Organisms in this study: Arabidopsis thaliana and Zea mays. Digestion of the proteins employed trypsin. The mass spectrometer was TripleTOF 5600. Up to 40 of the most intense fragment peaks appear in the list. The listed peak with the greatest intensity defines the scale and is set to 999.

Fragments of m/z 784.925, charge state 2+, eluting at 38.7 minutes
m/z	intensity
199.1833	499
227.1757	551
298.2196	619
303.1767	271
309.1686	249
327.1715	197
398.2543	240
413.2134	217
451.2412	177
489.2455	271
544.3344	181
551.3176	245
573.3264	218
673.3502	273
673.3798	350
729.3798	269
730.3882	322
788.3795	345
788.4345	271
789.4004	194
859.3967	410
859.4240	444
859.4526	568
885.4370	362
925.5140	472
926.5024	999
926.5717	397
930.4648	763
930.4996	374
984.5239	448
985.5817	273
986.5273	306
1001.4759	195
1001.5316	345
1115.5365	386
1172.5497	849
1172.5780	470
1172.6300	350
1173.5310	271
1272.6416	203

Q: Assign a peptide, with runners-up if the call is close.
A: LIAVGNAAADAINEAR
P(correct): 99%
Lower-ranked matches: n/a

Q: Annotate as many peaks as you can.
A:
mz,ion
199.18,a2
227.18,b2
298.22,b3
489.25,y4
551.32,b6-NH3
673.35,y6
788.38,y7
859.42,y8
930.46,y9
1001.48,y10
1115.54,y11
1172.58,y12

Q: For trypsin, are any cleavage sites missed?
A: Missed cleavages: none.

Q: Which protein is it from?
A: Protein RETICULATA-RELATED 3, chloroplastic (RER3_1, A0A3L6FCP1, Zea mays), residues 322 to 337 (other genes whose proteins hold it: 1).

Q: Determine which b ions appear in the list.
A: b2 and b3.

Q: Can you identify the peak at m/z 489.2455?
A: The m/z 489.2455 peak is y4, meaning the last 4 residues (NEAR), charge 1+.